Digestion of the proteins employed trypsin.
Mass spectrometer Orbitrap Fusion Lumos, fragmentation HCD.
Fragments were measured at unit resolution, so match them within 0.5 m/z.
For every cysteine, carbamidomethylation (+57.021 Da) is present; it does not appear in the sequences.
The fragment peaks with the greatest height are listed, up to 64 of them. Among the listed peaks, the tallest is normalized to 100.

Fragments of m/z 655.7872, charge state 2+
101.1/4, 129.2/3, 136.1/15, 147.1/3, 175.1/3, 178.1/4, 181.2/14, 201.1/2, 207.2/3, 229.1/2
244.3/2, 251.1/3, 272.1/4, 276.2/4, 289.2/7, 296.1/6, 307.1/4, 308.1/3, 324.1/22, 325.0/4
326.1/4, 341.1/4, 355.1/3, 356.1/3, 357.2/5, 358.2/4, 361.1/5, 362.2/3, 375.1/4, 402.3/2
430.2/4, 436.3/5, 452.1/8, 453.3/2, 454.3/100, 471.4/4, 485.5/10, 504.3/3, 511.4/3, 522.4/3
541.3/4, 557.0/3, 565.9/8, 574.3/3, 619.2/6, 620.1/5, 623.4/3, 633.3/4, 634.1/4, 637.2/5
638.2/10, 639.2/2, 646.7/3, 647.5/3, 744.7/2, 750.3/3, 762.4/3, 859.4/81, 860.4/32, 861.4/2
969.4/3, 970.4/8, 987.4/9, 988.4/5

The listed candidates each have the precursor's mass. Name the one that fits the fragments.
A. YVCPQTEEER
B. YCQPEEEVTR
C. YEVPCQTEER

Chosen: B (YCQPEEEVTR). Matched b and y ions: 2 for A, 12 for B and 2 for C.

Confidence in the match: confident
Explained peaks:
| m/z | ion |
|---|---|
| 175.1 | y1 |
| 276.2 | y2 |
| 296.1 | a2 |
| 324.1 | b2 |
| 357.2 | y3-H2O |
| 452.1 | b3 |
| 453.3 | b3 isotope |
| 485.5 | y8-H2O 2+ |
| 504.3 | y4 |
| 574.3 | y9 2+ |
| 633.3 | y5 |
| 762.4 | y6 |
| 859.4 | y7 |
| 860.4 | y7 isotope |
| 969.4 | y8-H2O |
| 970.4 | y8-NH3 |
| 987.4 | y8 |
| 988.4 | y8 isotope |